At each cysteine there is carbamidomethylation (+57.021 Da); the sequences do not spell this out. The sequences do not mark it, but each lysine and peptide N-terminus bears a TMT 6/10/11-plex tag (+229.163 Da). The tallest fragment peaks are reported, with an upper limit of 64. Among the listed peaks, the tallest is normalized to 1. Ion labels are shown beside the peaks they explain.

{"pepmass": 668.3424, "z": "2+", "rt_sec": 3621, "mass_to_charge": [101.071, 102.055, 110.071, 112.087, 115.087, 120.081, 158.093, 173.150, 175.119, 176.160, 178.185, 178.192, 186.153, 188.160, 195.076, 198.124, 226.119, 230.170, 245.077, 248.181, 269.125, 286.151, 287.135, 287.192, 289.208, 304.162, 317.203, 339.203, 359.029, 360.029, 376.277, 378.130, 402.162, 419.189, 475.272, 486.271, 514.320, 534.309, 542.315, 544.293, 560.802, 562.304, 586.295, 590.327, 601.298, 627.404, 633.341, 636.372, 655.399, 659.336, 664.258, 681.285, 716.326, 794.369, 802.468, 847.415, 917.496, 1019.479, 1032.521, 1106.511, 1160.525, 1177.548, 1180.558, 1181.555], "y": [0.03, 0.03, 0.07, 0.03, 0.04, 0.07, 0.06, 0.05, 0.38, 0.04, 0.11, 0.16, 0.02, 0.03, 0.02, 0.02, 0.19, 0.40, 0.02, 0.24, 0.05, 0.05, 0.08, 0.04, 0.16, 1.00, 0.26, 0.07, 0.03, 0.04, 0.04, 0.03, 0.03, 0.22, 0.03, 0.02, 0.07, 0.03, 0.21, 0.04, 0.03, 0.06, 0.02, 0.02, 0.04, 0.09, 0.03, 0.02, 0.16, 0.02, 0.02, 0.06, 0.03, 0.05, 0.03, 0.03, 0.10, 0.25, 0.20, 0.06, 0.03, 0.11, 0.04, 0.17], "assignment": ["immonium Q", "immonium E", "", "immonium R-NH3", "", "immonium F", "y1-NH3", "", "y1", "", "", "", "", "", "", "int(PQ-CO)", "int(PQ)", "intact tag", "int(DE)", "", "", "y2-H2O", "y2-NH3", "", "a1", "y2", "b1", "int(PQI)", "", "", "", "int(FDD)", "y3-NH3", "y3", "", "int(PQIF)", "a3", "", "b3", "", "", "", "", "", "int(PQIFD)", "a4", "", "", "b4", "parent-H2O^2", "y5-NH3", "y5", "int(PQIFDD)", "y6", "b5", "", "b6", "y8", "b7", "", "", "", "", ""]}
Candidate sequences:
1. SPQIFDDER	0.99
Modifications: only the fixed ones
Monoisotopic mass: 1334.6669 Da
Backbone bonds with an ion: 7 of 8
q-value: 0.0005
Taxon: Homo sapiens
Precursor neutral mass: 1334.670 Da
Order not shown by the fragments: P2-Q3

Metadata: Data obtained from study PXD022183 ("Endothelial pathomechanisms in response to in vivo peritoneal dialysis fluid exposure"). The sample analysed here came from Homo sapiens. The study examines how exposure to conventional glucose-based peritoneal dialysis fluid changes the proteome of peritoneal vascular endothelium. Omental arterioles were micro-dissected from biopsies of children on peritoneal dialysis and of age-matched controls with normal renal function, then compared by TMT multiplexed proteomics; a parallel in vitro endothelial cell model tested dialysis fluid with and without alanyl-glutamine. For digestion, trypsin was used. Run on Q Exactive, fragmented with HCD.